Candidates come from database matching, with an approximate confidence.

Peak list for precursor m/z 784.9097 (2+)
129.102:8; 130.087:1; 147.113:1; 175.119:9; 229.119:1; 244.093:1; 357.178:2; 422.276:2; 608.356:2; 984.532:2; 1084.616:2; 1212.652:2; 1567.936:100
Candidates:
1. IDQEVNYVWFKK (strong, 90%)
Calculated monoisotopic mass: 1567.8035 Da | Error: +0.9 ppm | Matched intensity: 17% | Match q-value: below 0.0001 | Taxon: Nitrososphaera viennensis | Observed mass: 1567.805 Da
Peaks accounted for: [(129.102, "y_1-H2O"), (130.087, "y_1-NH3"), (147.113, "y_1"), (229.119, "b_2"), (357.178, "b_3"), (422.276, "y_3"), (608.356, "y_4"), (984.532, "y_7"), (1212.652, "y_9")]

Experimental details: The sample material stems from Nitrososphaera viennensis EN76. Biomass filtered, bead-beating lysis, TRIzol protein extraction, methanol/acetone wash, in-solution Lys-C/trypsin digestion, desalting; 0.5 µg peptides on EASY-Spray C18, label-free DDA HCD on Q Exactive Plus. Protein cleavage by trypsin. Acquired on Q Exactive Plus. Peaks come from MaxQuant's processed lists, in which most multiply charged fragments are given as 1+.